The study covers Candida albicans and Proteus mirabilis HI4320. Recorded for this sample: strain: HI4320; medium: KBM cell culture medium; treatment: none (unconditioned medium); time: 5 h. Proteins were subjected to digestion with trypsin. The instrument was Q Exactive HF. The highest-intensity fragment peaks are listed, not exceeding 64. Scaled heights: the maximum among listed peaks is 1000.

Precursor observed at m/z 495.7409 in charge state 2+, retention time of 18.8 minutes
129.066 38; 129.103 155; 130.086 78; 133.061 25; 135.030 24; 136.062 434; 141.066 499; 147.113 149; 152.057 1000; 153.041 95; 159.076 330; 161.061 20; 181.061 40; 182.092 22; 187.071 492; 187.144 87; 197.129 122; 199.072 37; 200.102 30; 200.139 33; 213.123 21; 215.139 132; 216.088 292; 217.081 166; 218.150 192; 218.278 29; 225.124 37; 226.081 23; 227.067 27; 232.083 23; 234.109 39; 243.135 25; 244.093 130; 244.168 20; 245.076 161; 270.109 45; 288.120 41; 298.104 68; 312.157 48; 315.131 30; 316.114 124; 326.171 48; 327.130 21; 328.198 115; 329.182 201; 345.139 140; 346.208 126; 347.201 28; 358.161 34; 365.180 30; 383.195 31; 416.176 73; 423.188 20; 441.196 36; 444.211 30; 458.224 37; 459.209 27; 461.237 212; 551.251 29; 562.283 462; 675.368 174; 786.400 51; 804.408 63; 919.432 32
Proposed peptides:
1. ADELTDQAK: 99%
Mods: none
Elemental formula: C40H67N11O18
Mass error: +0.7 ppm
Matched intensity: 47%
Organism: Proteus mirabilis
Observed mass: 989.467 Da
Residues whose order the peaks leave open: none
Explained peaks:
129.066 38 n/a; 129.103 155 y1-H2O; 130.086 78 y1-NH3; 133.061 25 n/a; 135.030 24 n/a; 136.062 434 n/a; 141.066 499 n/a; 147.113 149 y1; 152.057 1000 n/a; 153.041 95 n/a; 159.076 330 a2; 161.061 20 n/a; 181.061 40 n/a; 182.092 22 n/a; 187.071 492 b2; 187.144 87 n/a; 197.129 122 n/a; 199.072 37 n/a; 200.102 30 n/a; 200.139 33 y2-H2O; 213.123 21 n/a; 215.139 132 n/a; 216.088 292 n/a; 217.081 166 n/a; 218.150 192 y2; 218.278 29 n/a; 225.124 37 n/a; 226.081 23 n/a; 227.067 27 n/a; 232.083 23 n/a; 234.109 39 n/a; 243.135 25 n/a; 244.093 130 n/a; 244.168 20 n/a; 245.076 161 n/a; 270.109 45 n/a; 288.120 41 a3; 298.104 68 b3-H2O; 312.157 48 n/a; 315.131 30 internal DQA; 316.114 124 b3; 326.171 48 n/a; 327.130 21 internal TDQ-H2O; 328.198 115 y3-H2O; 329.182 201 y3-NH3; 345.139 140 internal TDQ; 346.208 126 y3; 347.201 28 n/a; 358.161 34 internal DEL; 365.180 30 n/a; 383.195 31 n/a; 416.176 73 internal TDQA; 423.188 20 n/a; 441.196 36 n/a; 444.211 30 y4-NH3; 458.224 37 internal LTDQ; 459.209 27 internal DELT; 461.237 212 y4; 551.251 29 n/a; 562.283 462 y5; 675.368 174 y6; 786.400 51 y7-H2O; 804.408 63 y7; 919.432 32 y8